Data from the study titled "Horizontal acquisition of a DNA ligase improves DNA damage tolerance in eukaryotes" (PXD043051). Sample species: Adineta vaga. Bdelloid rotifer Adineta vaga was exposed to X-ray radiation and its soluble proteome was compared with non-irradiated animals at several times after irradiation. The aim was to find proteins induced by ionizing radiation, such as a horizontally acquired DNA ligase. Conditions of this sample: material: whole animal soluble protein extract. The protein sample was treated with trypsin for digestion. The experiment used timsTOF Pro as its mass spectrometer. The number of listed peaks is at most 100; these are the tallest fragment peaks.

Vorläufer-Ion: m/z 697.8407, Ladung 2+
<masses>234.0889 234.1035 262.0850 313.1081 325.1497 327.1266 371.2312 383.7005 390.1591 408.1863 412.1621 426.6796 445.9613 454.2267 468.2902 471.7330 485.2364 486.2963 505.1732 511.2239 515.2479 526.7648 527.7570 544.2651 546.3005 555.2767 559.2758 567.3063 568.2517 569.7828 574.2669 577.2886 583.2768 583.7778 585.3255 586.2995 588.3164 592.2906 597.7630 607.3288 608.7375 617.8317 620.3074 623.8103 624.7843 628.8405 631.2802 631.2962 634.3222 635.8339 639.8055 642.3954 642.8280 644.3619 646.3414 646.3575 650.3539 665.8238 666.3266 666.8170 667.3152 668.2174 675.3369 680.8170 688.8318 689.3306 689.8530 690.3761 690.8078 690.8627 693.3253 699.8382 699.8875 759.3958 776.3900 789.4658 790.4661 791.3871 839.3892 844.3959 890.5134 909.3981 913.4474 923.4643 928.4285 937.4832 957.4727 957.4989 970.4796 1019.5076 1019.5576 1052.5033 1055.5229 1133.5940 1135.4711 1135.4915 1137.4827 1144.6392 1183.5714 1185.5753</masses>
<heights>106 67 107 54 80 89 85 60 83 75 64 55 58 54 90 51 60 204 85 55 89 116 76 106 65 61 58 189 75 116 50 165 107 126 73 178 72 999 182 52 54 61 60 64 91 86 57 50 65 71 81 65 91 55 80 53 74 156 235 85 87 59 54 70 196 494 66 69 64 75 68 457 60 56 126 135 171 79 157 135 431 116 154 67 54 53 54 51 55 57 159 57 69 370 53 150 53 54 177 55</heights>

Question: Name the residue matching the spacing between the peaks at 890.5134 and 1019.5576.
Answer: Spacing 129.0442 -> glutamate (E), residue mass 129.0426.

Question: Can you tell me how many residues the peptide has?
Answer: Number of residues: 11.

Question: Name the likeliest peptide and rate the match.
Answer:
1. C(cam)TNETFRPELK [confident]

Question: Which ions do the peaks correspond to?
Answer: y4 (486.2963) | y5 (642.3954) | y6 (789.4658) | y7 (890.5134) | y8 (1019.5576) | y9 (1133.5940) | y9 2+ (567.3063) | y10 2+ (617.8317) | b2 (262.0850) | b4 (505.1732) | b7 (909.3981) | b9 (1135.4915) | b9 2+ (568.2517) | b10 2+ (624.7843) | y3-H2O (371.2312) | y4-H2O (468.2902) | a2 (234.0889) | precursor-H2O 2+ (688.8318) | precursor-NH3 2+ (689.3306)